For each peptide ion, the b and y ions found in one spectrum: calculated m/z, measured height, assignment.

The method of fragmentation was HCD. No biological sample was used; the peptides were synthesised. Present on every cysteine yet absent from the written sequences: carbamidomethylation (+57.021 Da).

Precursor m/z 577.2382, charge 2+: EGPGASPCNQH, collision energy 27
484.21 1.00 y9^2+
655.26 0.74 y5
742.29 0.61 y6
512.72 0.15 y10^2+
813.33 0.12 y7
870.34 0.12 b9
870.35 0.12 y8
412.18 0.11 b5
156.08 0.08 y1
398.18 0.07 y3
558.21 0.06 y4
499.21 0.06 b6
328.13 0.04 y5^2+
371.65 0.03 y6^2+
341.15 0.03 b4
967.41 0.03 y9
284.14 0.02 y2
187.07 0.02 b2
998.40 0.01 b10
407.17 0.01 y7^2+
756.30 0.01 b8
1024.43 0.01 y10

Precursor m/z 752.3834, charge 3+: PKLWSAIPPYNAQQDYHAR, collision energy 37
730.34 1.00 y12^2+
546.28 0.96 y4
175.12 0.87 y1
917.42 0.66 y7
1459.67 0.49 y12
988.46 0.48 y8
789.36 0.47 y6
1102.50 0.46 y9
1362.62 0.45 y11
796.47 0.43 b7
226.15 0.41 b2
1265.57 0.38 y10
339.24 0.31 b3
661.31 0.31 y5
683.39 0.30 b6
383.21 0.22 y3

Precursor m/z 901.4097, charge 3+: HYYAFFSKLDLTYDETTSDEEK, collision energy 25
1201.55 1.00 y20^2+
301.13 1.00 b2
1283.08 0.70 y21^2+
1216.49 0.46 y10
636.81 0.43 b10^2+
1053.42 0.39 y9
829.37 0.29 b6
743.87 0.25 b12^2+
464.19 0.23 b3
1545.64 0.22 y13
882.92 0.22 b14^2+
1120.02 0.21 y19^2+
147.11 0.21 y1
1149.52 0.19 b19^2+
938.39 0.18 y8
1272.60 0.18 b10
708.30 0.18 y6
937.43 0.18 y16^2+
1317.53 0.17 y11

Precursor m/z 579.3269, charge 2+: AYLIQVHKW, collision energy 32
825.46 1.00 b7
205.10 0.52 y1
413.23 0.14 b7^2+
235.11 0.06 b2
810.46 0.04 y6
697.38 0.04 y5
348.19 0.03 b3
470.25 0.03 y3
923.55 0.03 y7
349.19 0.02 y5^2+
462.28 0.02 y7^2+
569.32 0.01 y4
405.73 0.01 y6^2+
285.16 0.01 y4^2+
543.81 0.01 y8^2+

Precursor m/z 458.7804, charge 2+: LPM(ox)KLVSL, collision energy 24
402.24 1.00 y7^2+
219.13 0.16 y2
803.47 0.13 y7
698.43 0.12 b6
706.42 0.09 y6
393.23 0.06 b7^2+
132.10 0.06 y1
785.46 0.05 b7
211.14 0.04 b2
599.36 0.02 b5
559.38 0.01 y5
349.72 0.01 b6^2+
353.71 0.01 y6^2+
318.20 0.01 y3
486.27 0.01 b4

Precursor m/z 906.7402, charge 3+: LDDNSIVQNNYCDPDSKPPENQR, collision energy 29
740.37 1.00 y6
1030.96 0.50 y17^2+
1167.58 0.33 y10
584.29 0.23 y10^2+
917.39 0.22 y15^2+
981.42 0.21 y16^2+
955.50 0.20 y8
545.22 0.15 b5
370.69 0.12 y6^2+
643.32 0.09 y5
344.15 0.08 b3
860.37 0.08 y14^2+
1131.02 0.08 y19^2+
1087.50 0.07 y18^2+
803.35 0.07 y13^2+
658.30 0.06 b6
229.12 0.06 b2
458.19 0.06 b4
478.25 0.06 y8^2+
868.46 0.05 y7
417.22 0.05 y3
721.82 0.05 y12^2+
641.80 0.04 y11^2+
757.37 0.03 b7
175.12 0.03 y1
1282.60 0.03 y11
1442.63 0.03 y12
1245.55 0.02 y21^2+